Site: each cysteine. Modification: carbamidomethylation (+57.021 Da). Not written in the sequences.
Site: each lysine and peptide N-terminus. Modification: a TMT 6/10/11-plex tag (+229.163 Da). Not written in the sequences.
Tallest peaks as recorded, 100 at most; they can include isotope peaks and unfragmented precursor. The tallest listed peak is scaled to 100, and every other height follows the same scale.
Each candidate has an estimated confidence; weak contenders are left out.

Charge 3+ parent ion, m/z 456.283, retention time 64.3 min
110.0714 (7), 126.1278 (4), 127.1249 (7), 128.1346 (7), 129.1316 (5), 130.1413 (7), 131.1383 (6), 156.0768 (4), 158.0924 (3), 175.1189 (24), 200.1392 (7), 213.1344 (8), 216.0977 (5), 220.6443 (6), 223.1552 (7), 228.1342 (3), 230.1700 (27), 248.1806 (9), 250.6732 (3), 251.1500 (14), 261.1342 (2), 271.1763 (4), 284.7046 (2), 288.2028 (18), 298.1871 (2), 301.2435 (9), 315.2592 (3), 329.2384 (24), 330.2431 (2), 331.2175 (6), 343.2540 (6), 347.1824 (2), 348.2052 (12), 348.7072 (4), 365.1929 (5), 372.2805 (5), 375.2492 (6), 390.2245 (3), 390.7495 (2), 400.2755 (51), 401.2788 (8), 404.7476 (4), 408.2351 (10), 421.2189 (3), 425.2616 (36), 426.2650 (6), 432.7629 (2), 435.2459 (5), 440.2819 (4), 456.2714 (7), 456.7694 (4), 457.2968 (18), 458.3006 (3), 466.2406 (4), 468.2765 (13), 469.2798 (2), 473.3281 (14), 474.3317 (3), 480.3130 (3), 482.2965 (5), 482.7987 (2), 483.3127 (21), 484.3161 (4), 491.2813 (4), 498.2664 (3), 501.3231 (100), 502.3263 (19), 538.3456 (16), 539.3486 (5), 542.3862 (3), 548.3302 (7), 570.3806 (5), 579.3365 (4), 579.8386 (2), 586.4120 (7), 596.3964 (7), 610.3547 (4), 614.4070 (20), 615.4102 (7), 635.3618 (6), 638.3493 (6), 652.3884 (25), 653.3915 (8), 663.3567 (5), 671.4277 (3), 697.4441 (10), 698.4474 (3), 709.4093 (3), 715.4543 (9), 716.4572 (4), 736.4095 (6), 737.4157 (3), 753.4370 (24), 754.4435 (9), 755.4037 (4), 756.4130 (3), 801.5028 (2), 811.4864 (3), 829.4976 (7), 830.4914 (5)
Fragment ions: 175.1189 y(1); 288.2028 y(2); 425.2616 y(3); 213.1344 y(3)²⁺; 538.3456 y(4); 652.3884 y(5); 753.4370 y(6); 329.2384 b(1); 400.2755 b(2); 501.3231 b(3); 614.4070 b(4); 715.4543 b(5); 829.4976 b(6); 158.0924 y(1)-NH3; 271.1763 y(2)-NH3; 408.2351 y(3)-NH3; 635.3618 y(5)-NH3; 736.4095 y(6)-NH3; 483.3127 b(3)-H2O; 596.3964 b(4)-H2O; 697.4441 b(5)-H2O; 811.4864 b(6)-H2O; 301.2435 a(1); 372.2805 a(2); 473.3281 a(3); 586.4120 a(4); 801.5028 a(6); 200.1392 NI-CO internal; 216.0977 TN internal; 223.1552 IH-CO internal; 228.1342 NI internal; 251.1500 IH internal; 365.1929 NIH internal; 466.2406 TNIH internal; 110.0714 immonium H; 230.1700 tag ion; 126.1278 reporter; 127.1249 reporter; 128.1346 reporter; 129.1316 reporter; 130.1413 reporter; 131.1383 reporter; 330.2431 b(1) iso1; 401.2788 b(2) iso1; 426.2650 y(3) iso1; 474.3317 a(3) iso1; 484.3161 b(3)-H2O iso1; 502.3263 b(3) iso1; 539.3486 y(4) iso1; 615.4102 b(4) iso1; 653.3915 y(5) iso1; 698.4474 b(5)-H2O iso1; 716.4572 b(5) iso1; 737.4157 y(6)-NH3 iso1; 754.4435 y(6) iso1
Match: VATITNIHLR 0.99
Mods: only the fixed ones
Calculated mass: 1365.8295 Da
Backbone bonds with an ion: 9 of 9
Taxon: Mus musculus
Observed mass: 1365.827 Da

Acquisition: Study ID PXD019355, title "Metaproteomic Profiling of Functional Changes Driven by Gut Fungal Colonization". Species: Mus musculus. Sample details: material: jejunal tissue. The enzyme used for digestion was trypsin. Run on Orbitrap Fusion Lumos, fragmented with HCD.